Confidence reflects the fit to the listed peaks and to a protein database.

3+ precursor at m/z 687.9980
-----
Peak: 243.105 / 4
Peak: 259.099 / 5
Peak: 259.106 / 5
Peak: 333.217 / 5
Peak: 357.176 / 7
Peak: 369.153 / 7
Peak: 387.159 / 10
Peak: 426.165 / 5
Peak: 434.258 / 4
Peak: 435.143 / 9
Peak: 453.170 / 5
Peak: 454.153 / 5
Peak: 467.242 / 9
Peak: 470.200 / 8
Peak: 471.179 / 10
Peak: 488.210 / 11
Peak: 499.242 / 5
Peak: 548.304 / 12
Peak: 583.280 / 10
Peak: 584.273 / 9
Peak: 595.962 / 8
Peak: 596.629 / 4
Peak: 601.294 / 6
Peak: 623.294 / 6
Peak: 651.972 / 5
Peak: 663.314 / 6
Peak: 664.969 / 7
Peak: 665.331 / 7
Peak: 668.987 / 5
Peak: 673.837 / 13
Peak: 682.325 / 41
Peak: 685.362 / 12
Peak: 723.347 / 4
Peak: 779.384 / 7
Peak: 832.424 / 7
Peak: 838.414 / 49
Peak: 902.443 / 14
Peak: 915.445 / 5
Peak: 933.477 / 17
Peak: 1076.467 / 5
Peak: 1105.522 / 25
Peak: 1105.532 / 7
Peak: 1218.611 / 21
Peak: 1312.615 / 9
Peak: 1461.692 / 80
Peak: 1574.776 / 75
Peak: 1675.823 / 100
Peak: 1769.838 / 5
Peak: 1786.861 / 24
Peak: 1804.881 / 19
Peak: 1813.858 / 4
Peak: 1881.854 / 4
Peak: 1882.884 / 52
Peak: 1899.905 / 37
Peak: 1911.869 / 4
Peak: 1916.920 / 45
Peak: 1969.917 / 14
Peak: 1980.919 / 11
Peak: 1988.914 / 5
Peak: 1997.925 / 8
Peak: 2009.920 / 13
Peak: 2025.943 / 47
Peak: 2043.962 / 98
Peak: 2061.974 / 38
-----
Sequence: GSNQTIDQLGDTFHNTSVK
Conf.: 0.99
Mods: none; Elemental formula: C86H136N26O33; Calculated monoisotopic mass: 2060.9763 Da; Precursor mass error: -2.0 ppm; Matched intensity: 60%; Cleavages seen: 14 of 18; Source protein: Protein transport protein BET1 (BET1, P22804); Precursor neutral mass: 2060.972 Da; Order taken from the database: S2-N3, G10-D11, S17-K19
Identified fragments:
259.106,b3
333.217,y3
357.176,internal IDQ
369.153,b4-18
387.159,b4
434.258,y4
467.242,y8(2+)
470.200,b5-18
471.179,b5-17
488.210,b5
548.304,y5
583.280,b6-18
584.273,b6-17
601.294,b6
665.331,y12-17(2+)
668.987,y18(3+)
673.837,y12(2+)
682.325,parent-17(3+)
685.362,y6
779.384,y14-17(2+)
832.424,y7
838.414,y15(2+)
902.443,y16(2+)
933.477,y8
1105.532,y10
1218.611,y11
1461.692,y13
1574.776,y14
1675.823,y15
1786.861,y16-17
1899.905,y17-18
2061.974,parent

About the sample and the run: The sample derives from Saccharomyces cerevisiae. Recorded for this sample: strain: BY4741; material: isolated vacuoles; genotype: vps35 deletion; time: stationary phase. Peptides were generated by digestion with trypsin. Note that the instrument was timsTOF Pro.